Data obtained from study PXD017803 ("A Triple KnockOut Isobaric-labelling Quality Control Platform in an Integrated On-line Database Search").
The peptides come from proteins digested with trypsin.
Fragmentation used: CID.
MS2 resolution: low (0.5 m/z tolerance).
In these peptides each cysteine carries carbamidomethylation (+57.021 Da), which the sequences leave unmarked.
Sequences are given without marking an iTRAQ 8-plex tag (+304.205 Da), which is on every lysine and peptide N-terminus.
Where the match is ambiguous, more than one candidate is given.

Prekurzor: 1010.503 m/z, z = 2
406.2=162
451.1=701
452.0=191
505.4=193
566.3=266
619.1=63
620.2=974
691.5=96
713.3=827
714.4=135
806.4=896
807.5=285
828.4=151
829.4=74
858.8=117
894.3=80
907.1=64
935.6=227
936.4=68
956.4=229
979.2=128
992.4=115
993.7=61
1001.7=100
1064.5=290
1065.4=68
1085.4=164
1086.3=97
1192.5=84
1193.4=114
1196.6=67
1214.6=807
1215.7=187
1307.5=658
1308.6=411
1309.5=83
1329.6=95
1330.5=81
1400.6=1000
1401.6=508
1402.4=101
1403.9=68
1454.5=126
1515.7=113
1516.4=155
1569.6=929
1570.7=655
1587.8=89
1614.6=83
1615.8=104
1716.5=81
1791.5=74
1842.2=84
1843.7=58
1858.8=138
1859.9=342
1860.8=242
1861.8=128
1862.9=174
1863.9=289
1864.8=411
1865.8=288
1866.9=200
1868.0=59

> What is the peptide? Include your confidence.
TVDADEEQDFDK - confident

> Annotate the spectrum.
b_1 = 406.2; y_1 = 451.1; y_1 isotope = 452.0; b_2 = 505.4; y_2 = 566.3; b_3 = 620.2; b_4 = 691.5; y_3 = 713.3; y_3 isotope = 714.4; b_5 = 806.4; b_5 isotope = 807.5; y_4 = 828.4; y_4 isotope = 829.4; b_6 = 935.6; y_5 = 956.4; precursor-H2O²⁺ = 1001.7; b_7 = 1064.5; b_7 isotope = 1065.4; y_6 = 1085.4; y_6 isotope = 1086.3; b_8 = 1192.5; y_7-H2O = 1196.6; y_7 = 1214.6; y_7 isotope = 1215.7; b_9 = 1307.5; b_9 isotope = 1308.6; y_8 = 1329.6; y_8 isotope = 1330.5; y_9 = 1400.6; y_9 isotope = 1401.6; b_10 = 1454.5; y_10 = 1515.7; b_11 = 1569.6; b_11 isotope = 1570.7; y_11 = 1614.6

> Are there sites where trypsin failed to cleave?
Zero missed sites.